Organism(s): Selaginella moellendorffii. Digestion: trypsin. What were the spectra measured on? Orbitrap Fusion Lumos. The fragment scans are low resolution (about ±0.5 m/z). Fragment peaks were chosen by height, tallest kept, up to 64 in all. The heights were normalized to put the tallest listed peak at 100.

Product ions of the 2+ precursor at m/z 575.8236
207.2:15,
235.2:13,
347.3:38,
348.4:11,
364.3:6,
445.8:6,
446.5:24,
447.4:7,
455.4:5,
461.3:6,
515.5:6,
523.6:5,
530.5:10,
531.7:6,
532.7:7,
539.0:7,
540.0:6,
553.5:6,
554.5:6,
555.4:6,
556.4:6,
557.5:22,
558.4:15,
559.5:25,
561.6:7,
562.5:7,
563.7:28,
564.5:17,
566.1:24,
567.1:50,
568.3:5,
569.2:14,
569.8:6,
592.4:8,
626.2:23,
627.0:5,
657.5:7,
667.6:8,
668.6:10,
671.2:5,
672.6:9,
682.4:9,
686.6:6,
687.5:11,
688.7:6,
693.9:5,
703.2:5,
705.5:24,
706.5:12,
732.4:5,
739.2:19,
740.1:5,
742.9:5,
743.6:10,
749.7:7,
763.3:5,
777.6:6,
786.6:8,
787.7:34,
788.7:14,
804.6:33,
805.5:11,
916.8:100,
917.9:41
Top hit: SFEDLLVSLK (confidence 99%)
Mods: none | Formula: C53H87N11O17 | Monoisotopic mass: 1149.6281 Da | Precursor error: +3.9 ppm | Measured neutral mass: 1149.633 Da
Ion assignments:
- a2, 207.2
- b2, 235.2
- y3, 347.3
- b3, 364.3
- y4, 446.5
- y4+i, 447.4
- b4-H2O, 461.3
- y5, 559.5
- p-H2O^2, 567.1
- b5, 592.4
- y6, 672.6
- b6-H2O, 687.5
- b6-H2O+i, 688.7
- b6, 705.5
- b6+i, 706.5
- b7-H2O, 786.6
- y7, 787.7
- y7+i, 788.7
- b7, 804.6
- b7+i, 805.5
- y8, 916.8
- y8+i, 917.9